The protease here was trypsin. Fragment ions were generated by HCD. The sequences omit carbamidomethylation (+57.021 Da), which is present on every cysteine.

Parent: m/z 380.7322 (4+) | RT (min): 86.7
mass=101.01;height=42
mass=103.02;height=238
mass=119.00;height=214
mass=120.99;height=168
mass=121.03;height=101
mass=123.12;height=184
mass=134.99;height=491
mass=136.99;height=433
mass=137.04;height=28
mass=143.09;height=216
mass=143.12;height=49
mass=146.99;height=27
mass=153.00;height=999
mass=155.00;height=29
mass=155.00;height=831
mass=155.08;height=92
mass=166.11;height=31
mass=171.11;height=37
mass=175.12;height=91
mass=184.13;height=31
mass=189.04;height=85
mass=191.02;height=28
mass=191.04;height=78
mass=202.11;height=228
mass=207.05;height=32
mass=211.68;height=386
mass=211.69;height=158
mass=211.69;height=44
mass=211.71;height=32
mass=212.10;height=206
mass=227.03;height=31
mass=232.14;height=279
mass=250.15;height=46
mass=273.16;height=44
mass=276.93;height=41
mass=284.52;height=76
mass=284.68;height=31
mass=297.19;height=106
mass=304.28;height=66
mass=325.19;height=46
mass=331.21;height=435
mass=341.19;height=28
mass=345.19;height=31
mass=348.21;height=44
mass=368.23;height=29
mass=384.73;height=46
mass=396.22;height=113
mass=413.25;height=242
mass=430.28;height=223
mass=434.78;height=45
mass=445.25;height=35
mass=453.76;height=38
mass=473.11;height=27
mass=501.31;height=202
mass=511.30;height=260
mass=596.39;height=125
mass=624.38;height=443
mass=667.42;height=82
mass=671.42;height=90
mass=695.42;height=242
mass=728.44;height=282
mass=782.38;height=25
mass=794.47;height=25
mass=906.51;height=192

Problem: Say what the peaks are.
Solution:
y1 +R 175.12
y2 +G 232.14
y3 +V 331.21
y3^2 166.11
y4 +V 430.28
y5 +A 501.31
y7 +GL 671.42
y8 +G 728.44
y9^2 +P 413.25
b3 +RPS 341.19
b5 +LG 511.30
b6 +L 624.38
b7 +A 695.42
b7^2 348.21
b10 +PGG 906.51
b10^2 453.76
a6 596.39
a7 667.42
internal-PGG 212.10
internal-PGGL 325.19
internal-PGGLA 396.22

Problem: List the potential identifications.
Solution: RPSLGLAPGGLAVVGR
Match probability: 0.99